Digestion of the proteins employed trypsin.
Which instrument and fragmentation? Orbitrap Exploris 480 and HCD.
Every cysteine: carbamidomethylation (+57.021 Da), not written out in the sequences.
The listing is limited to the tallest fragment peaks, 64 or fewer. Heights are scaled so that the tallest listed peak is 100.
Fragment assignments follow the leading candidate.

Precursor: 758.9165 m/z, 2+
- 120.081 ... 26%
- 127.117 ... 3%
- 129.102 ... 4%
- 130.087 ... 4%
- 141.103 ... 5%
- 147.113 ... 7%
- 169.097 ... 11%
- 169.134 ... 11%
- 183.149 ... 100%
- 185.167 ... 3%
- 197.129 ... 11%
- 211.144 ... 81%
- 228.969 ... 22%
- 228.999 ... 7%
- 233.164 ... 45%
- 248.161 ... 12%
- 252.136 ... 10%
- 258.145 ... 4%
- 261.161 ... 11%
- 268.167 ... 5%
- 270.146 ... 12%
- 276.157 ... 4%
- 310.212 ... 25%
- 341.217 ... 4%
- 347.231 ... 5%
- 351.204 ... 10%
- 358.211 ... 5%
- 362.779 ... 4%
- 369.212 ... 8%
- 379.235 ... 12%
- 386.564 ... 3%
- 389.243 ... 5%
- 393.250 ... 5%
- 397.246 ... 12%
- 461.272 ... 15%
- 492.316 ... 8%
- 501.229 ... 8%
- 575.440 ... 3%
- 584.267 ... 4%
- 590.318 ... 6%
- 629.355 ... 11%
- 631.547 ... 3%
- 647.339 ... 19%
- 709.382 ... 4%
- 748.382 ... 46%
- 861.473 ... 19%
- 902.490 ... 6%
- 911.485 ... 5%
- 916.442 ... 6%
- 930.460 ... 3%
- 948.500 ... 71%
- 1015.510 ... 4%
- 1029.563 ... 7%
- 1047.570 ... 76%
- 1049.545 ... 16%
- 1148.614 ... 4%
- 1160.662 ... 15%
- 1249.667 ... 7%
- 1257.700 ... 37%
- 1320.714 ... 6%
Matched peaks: immonium F at 120.081, y1-H2O at 129.102, y1-NH3 at 130.087, y1 at 147.113, a2 at 169.134, b2 at 197.129, y2-H2O at 258.145, b3 at 268.167, y2 at 276.157, a4 at 341.217, b4-H2O at 351.204, b4 at 369.212, y3 at 389.243, y13++ at 709.382, y8 at 902.490, b9 at 916.442, b10 at 1015.510, y9 at 1049.545, y10 at 1148.614, y11 at 1249.667, y12 at 1320.714
Ranked matches:
- VPATVFADDVLIEK: 0.99
Formula: C70H113N15O22
Monoisotopic mass: 1515.8185 Da
Mass error: -0.0 ppm
Intensity explained: 17%
Stretches of unproven order: A7-D9
Looks chimeric with: FIPIVSITGENVTK, charge 2, m/z 759.43; its peaks: y2 at 248.161, b2 at 261.161, y3 at 347.231, b3 at 358.211, y4 at 461.272, y5 at 590.318, y6 at 647.339, y7 at 748.382, y8 at 861.473, y9 at 948.500, y10 at 1047.570, y12 at 1257.700